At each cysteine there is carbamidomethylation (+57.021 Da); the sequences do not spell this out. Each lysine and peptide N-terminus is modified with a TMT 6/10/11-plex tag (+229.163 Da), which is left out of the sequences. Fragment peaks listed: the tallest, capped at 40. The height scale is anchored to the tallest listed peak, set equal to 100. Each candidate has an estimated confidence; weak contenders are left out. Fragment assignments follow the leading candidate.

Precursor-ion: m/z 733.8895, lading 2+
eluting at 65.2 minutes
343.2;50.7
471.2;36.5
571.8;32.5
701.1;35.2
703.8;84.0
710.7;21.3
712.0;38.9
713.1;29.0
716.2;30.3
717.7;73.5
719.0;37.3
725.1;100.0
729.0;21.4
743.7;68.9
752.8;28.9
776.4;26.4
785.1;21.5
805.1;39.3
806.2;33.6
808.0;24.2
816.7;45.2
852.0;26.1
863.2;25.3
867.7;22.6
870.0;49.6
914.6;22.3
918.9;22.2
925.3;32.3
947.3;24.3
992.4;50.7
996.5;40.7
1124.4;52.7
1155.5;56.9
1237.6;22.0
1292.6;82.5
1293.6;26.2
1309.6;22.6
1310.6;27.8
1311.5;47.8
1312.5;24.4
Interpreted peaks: y6 925.3; y7 996.5; y8 1124.4; b1 343.2; b2 471.2; b6 992.4; b7 1155.5; b8 1292.6; p-H2O++ 725.1; b8 13C 1293.6
Peptide matches: {"LQATYWYHR": "very high"}
Modifications: only the fixed ones
Elemental formula: C67[13C]4H100N17[15N]O16
Calculated mass: 1465.7669 Da
Mass error: -1.7 ppm
Bonds covered: 6 of 8
Source protein: Spectrin alpha chain, erythrocytic 1 (SPTA1, P02549)
Protein positions: 366-374
Species: Homo sapiens
Neutral mass: 1465.764 Da
Residues whose order the peaks leave open: T4-W6

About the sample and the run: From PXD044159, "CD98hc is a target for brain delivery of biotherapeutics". The biological source of the sample is Homo sapiens. Protein digestion was performed with trypsin. Spectra were acquired by CID fragmentation; the instrument was Orbitrap Fusion. Low-resolution MS/MS; allow 0.5 m/z on fragment masses.